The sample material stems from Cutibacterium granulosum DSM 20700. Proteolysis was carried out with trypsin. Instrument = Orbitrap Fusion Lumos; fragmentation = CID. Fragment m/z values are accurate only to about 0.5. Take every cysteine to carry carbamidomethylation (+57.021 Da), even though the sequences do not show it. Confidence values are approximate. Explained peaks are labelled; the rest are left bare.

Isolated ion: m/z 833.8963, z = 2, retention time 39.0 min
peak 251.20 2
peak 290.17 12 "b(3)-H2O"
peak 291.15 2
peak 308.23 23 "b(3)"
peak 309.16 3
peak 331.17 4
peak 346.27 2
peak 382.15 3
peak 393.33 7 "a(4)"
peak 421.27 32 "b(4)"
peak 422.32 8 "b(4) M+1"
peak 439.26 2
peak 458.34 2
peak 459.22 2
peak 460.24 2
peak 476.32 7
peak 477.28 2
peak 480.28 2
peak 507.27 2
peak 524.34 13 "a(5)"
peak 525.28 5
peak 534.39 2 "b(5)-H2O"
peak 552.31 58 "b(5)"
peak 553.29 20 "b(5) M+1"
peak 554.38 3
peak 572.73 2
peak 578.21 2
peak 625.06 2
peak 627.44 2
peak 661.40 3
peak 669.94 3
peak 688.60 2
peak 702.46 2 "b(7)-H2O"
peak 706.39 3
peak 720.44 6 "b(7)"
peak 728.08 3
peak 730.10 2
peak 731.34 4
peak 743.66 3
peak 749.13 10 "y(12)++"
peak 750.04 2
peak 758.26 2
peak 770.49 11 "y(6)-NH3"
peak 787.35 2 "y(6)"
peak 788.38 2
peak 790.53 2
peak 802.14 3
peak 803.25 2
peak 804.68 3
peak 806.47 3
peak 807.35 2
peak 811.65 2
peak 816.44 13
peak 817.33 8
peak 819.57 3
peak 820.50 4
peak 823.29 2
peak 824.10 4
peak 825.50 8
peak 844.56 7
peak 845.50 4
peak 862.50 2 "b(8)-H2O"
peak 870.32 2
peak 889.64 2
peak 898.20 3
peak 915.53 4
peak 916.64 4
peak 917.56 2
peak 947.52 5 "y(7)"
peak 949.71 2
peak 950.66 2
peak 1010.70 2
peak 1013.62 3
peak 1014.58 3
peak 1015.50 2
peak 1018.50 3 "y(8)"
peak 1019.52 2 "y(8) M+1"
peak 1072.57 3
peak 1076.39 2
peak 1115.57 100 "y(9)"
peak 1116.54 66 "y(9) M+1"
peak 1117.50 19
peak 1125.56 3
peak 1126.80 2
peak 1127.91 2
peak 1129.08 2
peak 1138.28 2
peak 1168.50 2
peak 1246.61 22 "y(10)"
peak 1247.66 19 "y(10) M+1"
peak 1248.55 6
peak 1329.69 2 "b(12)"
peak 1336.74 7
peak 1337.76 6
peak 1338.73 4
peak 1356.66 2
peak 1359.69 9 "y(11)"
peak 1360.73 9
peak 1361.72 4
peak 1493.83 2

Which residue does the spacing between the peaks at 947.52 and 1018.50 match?
gap=70.98; residue=alanine (A); residue mass=71.04

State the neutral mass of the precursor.
Multiplying (m/z − 1.00728) by 2 gives a neutral mass of 1665.778 Da.

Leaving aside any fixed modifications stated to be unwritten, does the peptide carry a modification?
No reportable modification.

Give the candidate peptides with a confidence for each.
GLHLMPACGTQYYR, 99%

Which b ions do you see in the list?
b3, b4, b5, b7 and b12.

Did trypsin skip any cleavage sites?
Missed cleavages: none.

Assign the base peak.
For m/z 1115.57, the assignment is y(9): the last 9 residues (PACGTQYYR), charge 1+.

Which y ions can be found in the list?
y6, y7, y8, y9, y10, y11 and y12.